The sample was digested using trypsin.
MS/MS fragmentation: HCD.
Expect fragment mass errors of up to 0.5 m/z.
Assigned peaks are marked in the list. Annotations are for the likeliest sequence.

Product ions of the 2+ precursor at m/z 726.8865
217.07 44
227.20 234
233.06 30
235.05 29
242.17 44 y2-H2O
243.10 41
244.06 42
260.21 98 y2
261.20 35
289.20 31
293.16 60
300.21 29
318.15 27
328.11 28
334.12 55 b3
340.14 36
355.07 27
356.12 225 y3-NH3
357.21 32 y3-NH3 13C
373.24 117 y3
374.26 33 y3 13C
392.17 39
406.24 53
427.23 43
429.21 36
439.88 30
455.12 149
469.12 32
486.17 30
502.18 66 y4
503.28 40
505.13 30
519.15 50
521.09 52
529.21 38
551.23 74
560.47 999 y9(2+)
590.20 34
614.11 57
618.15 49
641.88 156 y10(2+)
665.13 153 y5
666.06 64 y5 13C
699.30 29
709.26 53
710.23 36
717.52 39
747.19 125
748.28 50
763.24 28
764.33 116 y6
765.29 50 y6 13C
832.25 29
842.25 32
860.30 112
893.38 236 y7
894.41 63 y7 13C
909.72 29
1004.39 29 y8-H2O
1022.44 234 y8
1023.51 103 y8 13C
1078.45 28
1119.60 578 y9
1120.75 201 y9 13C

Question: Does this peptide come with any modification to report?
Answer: Modifications to report: none.

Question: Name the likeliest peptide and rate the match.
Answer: LGYPEEVYELLK
Chance of being right: 99%

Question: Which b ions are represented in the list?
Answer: b3.